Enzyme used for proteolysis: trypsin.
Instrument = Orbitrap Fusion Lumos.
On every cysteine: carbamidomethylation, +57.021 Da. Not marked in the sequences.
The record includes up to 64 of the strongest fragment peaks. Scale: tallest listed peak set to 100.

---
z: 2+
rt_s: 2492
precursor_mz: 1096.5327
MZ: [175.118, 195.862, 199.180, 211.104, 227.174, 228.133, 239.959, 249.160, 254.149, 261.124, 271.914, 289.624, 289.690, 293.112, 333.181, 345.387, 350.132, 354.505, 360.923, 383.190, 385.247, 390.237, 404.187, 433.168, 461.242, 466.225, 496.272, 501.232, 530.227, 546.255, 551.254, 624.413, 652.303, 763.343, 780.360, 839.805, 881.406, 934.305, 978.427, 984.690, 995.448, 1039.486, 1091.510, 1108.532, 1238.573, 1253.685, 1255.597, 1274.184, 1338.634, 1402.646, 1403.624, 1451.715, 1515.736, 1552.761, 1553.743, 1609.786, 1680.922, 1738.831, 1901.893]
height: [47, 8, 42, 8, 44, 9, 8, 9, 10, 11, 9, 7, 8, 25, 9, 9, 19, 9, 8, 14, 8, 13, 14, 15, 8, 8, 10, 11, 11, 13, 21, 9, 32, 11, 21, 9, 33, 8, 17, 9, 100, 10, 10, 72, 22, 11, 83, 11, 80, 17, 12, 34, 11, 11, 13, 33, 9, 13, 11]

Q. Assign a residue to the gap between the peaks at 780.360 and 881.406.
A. The separation is 101.046, consistent with threonine (T) at residue mass 101.048.

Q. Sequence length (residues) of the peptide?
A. The peptide is 18 residues long.

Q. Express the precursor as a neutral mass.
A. 2191.051 Da. Working: subtract the proton mass 1.00728 from the m/z, then multiply by 2.

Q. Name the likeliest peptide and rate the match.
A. ILYEGTLM(ox)FINTQTFNDR
ID confidence: 0.99

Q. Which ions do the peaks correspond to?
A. 175.118 -> y1, 199.180 -> a2, 227.174 -> b2, 228.133 -> internal IN, 261.124 -> internal LM(ox), 293.112 -> internal YE, 350.132 -> internal YEG, 390.237 -> b3, 404.187 -> y3, 546.255 -> y9-NH3++, 551.254 -> y4, 652.303 -> y5, 780.360 -> y6, 881.406 -> y7, 978.427 -> y8-NH3, 995.448 -> y8, 1091.510 -> y9-NH3, 1108.532 -> y9, 1238.573 -> y10-NH3, 1255.597 -> y10, 1338.634 -> y11-CH4SO, 1402.646 -> y11, 1451.715 -> y12-CH4SO, 1552.761 -> y13-CH4SO, 1609.786 -> y14-CH4SO, 1738.831 -> y15-CH4SO, 1901.893 -> y16-CH4SO

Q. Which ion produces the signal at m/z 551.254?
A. m/z: 551.254 | Ion: y4 | Description: the last 4 residues (FNDR), charge 1+

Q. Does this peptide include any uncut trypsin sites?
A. It has none.

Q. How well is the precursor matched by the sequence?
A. Theory gives m/z 1096.5383; the error is then -5.1 ppm.